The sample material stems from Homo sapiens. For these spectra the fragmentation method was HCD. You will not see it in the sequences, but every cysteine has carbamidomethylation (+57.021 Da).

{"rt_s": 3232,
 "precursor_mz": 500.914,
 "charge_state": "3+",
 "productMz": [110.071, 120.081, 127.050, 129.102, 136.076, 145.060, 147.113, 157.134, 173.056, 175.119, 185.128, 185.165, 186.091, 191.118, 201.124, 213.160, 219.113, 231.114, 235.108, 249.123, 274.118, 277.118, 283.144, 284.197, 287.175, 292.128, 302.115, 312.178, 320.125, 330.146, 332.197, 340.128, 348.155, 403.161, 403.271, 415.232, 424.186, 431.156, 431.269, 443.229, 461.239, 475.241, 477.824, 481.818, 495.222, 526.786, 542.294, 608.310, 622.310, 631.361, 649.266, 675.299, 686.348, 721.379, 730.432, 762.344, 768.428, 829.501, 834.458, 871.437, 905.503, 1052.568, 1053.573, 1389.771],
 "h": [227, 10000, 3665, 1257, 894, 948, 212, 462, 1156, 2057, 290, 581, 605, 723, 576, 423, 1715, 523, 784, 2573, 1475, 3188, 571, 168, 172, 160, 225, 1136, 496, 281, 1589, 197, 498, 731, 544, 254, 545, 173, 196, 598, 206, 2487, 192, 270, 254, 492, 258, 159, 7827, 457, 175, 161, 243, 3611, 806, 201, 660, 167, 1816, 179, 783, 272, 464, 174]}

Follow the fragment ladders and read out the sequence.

Precursor (3+) at m/z 500.914: neutral mass 1499.720 Da.

In the y series, reading runs from the C-terminus and begins at water plus a proton (19.018):
y1 175.119: +156.101 = R
y2 312.178: +137.059 = H
y3 475.241: +163.063 = Y
y4 622.310: +147.069 = F
y5 721.379: +99.069 = V
y6 834.458: +113.079 = L/I
y7 905.503: +71.045 = A
y8 1052.568: +147.065 = F
End of the y ladder to MH+: 448.16 = a stretch that the mass alone does not identify

b-ion series, N-terminus onward, starting at 1.007 (a proton):
b2 173.056: +172.049 = possibly D + G (order not shown)
b3 320.125: +147.069 = F

Between the cleavages of b 320.125 and y 1052.568, by the precursor mass: 129.04 = E

These steps get as far as {172.049}FEFALVFYHR, leaving the gaps open. L = Leu or Ile.

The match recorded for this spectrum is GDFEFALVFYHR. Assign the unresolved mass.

GD accounts for the 172.049 gap (calc. 172.048).
Calculated mass 1499.720 Da; observed 1499.720 Da.

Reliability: 99%
Marked peaks: [(110.071, "imm. H"), (120.081, "imm. F"), (136.076, "imm. Y"), (145.060, "a2"), (157.134, "AL-CO internal"), (173.056, "b2"), (175.119, "y1"), (185.128, "AL internal"), (185.165, "LV-CO internal"), (191.118, "FA-CO internal"), (213.160, "LV internal"), (219.113, "FA internal"), (249.123, "FE-CO internal"), (277.118, "FE internal"), (284.197, "ALV internal"), (292.128, "a3"), (302.115, "b3-H2O"), (312.178, "y2"), (320.125, "b3"), (330.146, "EFA-H2O internal"), (332.197, "FAL internal"), (348.155, "EFA internal"), (424.186, "FEF internal"), (431.156, "b4-H2O"), (431.269, "FALV internal"), (461.239, "EFAL internal"), (475.241, "y3"), (495.222, "FEFA internal"), (526.786, "y8²⁺"), (622.310, "y4"), (649.266, "b6-H2O"), (721.379, "y5"), (762.344, "b7-H2O"), (834.458, "y6"), (905.503, "y7"), (1052.568, "y8")]